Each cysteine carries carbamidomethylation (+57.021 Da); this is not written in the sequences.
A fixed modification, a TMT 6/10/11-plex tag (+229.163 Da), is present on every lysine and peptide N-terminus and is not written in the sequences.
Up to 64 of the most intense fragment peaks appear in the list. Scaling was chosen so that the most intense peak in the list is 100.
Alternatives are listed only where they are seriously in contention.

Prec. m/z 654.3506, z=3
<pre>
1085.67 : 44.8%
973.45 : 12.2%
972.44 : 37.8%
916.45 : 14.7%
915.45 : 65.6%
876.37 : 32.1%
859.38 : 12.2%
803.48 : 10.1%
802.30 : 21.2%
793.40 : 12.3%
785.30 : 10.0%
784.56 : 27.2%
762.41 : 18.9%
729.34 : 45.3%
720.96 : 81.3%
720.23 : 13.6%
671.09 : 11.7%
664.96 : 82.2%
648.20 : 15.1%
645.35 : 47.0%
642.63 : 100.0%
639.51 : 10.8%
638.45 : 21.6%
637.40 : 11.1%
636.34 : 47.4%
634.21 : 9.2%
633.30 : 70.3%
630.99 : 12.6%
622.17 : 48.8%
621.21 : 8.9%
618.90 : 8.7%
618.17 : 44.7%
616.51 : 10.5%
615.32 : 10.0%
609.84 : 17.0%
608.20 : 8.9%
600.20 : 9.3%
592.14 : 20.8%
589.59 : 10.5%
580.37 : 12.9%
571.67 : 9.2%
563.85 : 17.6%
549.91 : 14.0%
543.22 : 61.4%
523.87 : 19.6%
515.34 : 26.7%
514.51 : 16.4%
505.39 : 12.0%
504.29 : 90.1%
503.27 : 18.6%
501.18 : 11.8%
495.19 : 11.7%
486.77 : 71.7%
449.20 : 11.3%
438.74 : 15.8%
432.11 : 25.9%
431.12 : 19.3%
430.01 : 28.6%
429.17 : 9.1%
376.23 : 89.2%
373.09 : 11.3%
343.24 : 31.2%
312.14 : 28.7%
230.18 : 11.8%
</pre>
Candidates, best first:
- CIDPSLGLNEEQK, probability 99%
PTMs: only the fixed ones; Elemental formula: C78[13C]8H143N19[15N]2O28S; Monoisotopic mass: 1960.0341 Da; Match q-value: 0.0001; Neutral mass: 1960.030 Da; Cleavage: one end was not made by the enzyme; Stretches of unproven order: C1-I2, P4-S5
Ions assigned: y2 504.29 | y1 376.23 | b10++ 664.96 | b7++ 486.77 | y3 633.30 | b6 915.45 | b8++ 543.22 | b11++ 729.34 | b8 1085.67 | b3 618.17 | b7 972.44 | y5 876.37 | b5 802.30 | y7++ 523.87 | y4 762.41 | b2 503.27 | y5++ 438.74 | b6 13C 916.45 | y8++ 580.37 | b12++ 793.40 | b7 13C 973.45 | y5-NH3 859.38 | y2 13C 505.39 | y6++ 495.19 | b6-H2O++ 449.20 | b5 13C 803.48 | b3-H2O or b9++ 600.20 | y3 13C 634.21

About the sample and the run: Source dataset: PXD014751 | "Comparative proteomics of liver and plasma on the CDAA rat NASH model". Taxonomy: Rattus norvegicus. Sample conditions: strain: Han Wistar (RjHan:WI); time: 12 weeks on diet; diet: CDAA and CSAA animals mixed in one TMT plex. Protein digestion was performed with trypsin. Mass spectrometer Orbitrap Fusion Lumos, fragmentation CID. Fragment m/z values are accurate only to about 0.5.